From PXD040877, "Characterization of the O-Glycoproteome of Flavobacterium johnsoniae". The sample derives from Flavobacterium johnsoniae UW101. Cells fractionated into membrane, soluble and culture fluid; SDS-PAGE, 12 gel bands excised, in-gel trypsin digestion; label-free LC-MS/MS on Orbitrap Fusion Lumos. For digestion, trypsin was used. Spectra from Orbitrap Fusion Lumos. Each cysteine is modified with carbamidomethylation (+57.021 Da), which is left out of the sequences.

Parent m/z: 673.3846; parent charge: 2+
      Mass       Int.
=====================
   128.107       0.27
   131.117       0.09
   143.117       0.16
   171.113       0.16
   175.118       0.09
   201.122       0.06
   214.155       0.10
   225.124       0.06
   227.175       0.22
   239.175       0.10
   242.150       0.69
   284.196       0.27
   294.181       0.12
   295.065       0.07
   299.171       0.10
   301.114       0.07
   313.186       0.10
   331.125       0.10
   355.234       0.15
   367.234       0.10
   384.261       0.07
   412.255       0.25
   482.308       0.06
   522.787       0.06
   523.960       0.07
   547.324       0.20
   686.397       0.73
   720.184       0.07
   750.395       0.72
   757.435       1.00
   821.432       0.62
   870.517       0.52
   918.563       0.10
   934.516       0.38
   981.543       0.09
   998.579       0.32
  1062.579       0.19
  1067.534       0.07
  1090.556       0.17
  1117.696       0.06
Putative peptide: GIIQIAPLAFM[+15.9949]R [99%]
Modified residues: oxidation on M11 | Matched intensity: 65% | Backbone bonds with an ion: 6 of 11 | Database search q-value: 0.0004 | Protein's organism: Flavobacterium johnsoniae
Matched peaks: {"143.117": "a2", "171.113": "b2", "175.118": "y1", "284.196": "b3", "313.186": "internal QIA", "355.234": "internal IIQ", "384.261": "a4", "412.255": "b4", "686.397": "y6-CH4SO", "750.395": "y6", "757.435": "y7-CH4SO", "821.432": "y7", "870.517": "y8-CH4SO", "934.516": "y8", "998.579": "y9-CH4SO", "1062.579": "y9"}